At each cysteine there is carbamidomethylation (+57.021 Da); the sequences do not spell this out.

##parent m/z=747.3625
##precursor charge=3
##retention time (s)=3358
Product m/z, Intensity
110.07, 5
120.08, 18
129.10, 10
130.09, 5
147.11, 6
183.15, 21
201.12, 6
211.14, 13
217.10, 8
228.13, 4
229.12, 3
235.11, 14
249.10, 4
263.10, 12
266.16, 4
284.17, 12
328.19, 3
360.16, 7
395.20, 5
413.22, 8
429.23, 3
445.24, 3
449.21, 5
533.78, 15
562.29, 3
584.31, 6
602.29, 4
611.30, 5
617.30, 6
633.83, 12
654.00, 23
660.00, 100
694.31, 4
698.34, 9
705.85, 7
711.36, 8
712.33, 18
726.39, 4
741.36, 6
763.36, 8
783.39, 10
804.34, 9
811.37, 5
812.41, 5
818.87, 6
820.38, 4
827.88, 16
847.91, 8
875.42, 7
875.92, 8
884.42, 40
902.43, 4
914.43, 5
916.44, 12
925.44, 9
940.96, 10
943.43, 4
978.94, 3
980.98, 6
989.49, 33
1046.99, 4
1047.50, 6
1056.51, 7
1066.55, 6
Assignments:
| m/z | ion |
|---|---|
| 110.07 | imm. H |
| 120.08 | imm. F |
| 129.10 | y1-H2O |
| 130.09 | y1-NH3 |
| 147.11 | y1 |
| 183.15 | PI-CO internal |
| 211.14 | PI internal |
| 235.11 | a2 |
| 263.10 | b2 |
| 266.16 | y2-H2O |
| 284.17 | y2 |
| 360.16 | b3 |
| 395.20 | y3-H2O |
| 413.22 | y3 |
| 660.00 | y17 3+ |
| 694.31 | y6-H2O |
| 698.34 | y18 3+ |
| 705.85 | y12 2+ |
| 712.33 | y6 |
| 741.36 | precursor-H2O 3+ |
| 763.36 | y13 2+ |
| 818.87 | y14-H2O 2+ |
| 827.88 | y14 2+ |
| 847.91 | b15-H2O 2+ |
| 875.42 | y15-H2O 2+ |
| 875.92 | y15-NH3 2+ |
| 884.42 | y15 2+ |
| 914.43 | b16 2+ |
| 940.96 | y16 2+ |
| 980.98 | y17-NH3 2+ |
| 989.49 | y17 2+ |
| 1046.99 | y18 2+ |
| 1047.50 | b18 2+ |
Plausible peptides: {"FDPIIEDRHGGYKPSDEHK": "very high"}
Modifications: none
Elemental formula: C99H146N28O32
Theoretical neutral mass: 2239.0658 Da
Precursor error: -0.1 ppm
Explained intensity: 68%
Neutral mass: 2239.066 Da
Peptide ends: one end was not made by the enzyme

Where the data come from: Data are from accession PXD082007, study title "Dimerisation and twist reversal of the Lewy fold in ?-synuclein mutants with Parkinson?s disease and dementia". Material from Homo sapiens was analysed. Experimental condition: material: brain; extract: sarkosyl-insoluble fraction; method: label-free LC-MS/MS, Q Exactive Plus. Digested with trypsin. The method of fragmentation was HCD.